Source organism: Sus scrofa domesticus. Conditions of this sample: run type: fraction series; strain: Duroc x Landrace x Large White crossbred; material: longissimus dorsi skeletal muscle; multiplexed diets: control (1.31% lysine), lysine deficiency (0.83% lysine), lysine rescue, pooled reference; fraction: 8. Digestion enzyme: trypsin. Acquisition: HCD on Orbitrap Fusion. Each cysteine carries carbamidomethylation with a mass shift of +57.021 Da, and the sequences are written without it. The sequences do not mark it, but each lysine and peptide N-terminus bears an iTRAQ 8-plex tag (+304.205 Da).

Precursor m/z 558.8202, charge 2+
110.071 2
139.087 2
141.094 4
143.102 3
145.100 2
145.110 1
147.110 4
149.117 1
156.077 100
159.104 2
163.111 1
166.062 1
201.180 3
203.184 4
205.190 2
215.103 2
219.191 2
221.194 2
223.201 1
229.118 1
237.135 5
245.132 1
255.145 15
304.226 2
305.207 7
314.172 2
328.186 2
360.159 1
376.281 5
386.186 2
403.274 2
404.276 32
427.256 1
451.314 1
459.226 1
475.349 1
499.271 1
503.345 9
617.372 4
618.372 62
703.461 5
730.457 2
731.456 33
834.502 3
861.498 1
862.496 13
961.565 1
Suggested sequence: VVDLMVH
Confidence: firm, 99%
Mods: only the fixed ones
Molecular formula: C43[13C]7H85N12[15N]O13S
Mass error: -5.1 ppm
Matched intensity: 83%
Cleavages seen: 6 of 6
Cleavage: one end was not made by the enzyme
Residues the ladder does not order: none
Annotation: imm. H (110.07); y_1 (156.08); internal VD (215.10); internal DL (229.12); y_2-H2O (237.14); internal LM (245.13); y_2 (255.15); internal VDL (328.19); internal DLM (360.16); a_1 (376.28); y_3 (386.19); b_1 (404.28); internal VDLM (459.23); a_2 (475.35); y_4 (499.27); b_2 (503.35); b_3 (618.37); a_4 (703.46); b_4 (731.46); a_5 (834.50); b_5 (862.50); b_6 (961.57)